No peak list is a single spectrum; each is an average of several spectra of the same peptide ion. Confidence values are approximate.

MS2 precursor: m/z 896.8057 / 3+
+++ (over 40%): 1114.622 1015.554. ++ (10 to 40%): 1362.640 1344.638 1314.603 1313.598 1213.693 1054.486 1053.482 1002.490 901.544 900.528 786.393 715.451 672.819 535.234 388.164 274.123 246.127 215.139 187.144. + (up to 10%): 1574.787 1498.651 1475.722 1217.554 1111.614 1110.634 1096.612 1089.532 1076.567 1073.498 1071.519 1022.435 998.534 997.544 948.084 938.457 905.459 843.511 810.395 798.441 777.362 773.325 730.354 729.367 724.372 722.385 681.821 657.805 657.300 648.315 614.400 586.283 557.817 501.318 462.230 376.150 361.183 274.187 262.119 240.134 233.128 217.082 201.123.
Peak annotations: 187.14 int. TI-CO | 201.12 int. SI | 215.14 int. TI | 217.08 int. SE | 246.13 a2 | 262.12 int. NF | 274.12 b2 | 274.19 y2 | 388.16 b3 | 501.32 y4 | 535.23 b4 | 557.82 y10^2 | 614.40 y5 | 648.32 b5 | 672.82 b12-H2O^2 | 681.82 b12^2 | 715.45 y6 | 729.37 b13-H2O^2 | 777.36 b6 | 843.51 y7 | 900.53 y8 | 901.54 y8 M+1 | 905.46 b7 | 997.54 y9-H2O | 998.53 y9-NH3 | 1015.55 y9 | 1071.52 b9-H2O | 1089.53 b9 | 1096.61 y10-H2O | 1114.62 y10 | 1213.69 y11 | 1344.64 b12-H2O | 1362.64 b12 | 1475.72 b13 | 1574.79 b14
Top hit: C(+57.02)INFLEKPSEGSIVVN(+0.98)GQTINLVR (99%)
Monoisotopic mass: 2687.3953 Da; From protein: Histidine/lysine/arginine/ornithine transport ATP-binding protein HisP (hisP, P07109); Taxon: Escherichia coli; Residues the ladder does not order: C1-I2, P8-S9, E10-S12, N21-L22, V23-R24

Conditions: Organism: Escherichia coli. Acquired with HCD fragmentation.